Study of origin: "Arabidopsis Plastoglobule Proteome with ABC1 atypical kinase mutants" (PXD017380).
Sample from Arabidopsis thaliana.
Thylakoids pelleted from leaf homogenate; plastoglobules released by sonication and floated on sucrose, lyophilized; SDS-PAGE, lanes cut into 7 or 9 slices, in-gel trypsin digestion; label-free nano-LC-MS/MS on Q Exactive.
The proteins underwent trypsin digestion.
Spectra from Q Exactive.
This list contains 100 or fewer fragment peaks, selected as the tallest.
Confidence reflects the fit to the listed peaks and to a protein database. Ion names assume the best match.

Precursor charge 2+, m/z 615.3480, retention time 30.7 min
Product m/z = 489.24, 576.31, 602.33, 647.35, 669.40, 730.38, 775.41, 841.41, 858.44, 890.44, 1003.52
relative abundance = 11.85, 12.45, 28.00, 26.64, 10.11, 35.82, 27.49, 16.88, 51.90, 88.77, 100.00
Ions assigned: y5 (576.31); y6 (647.35); y7 (775.41); y8 (890.44); y9 (1003.52)
Top candidate: ILLDQANSSIR (0.99)
PTMs: none; Molecular formula: C52H92N16O18; Monoisotopic mass: 1228.6776 Da; Matched intensity: 62%; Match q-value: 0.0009; Observed mass: 1228.681 Da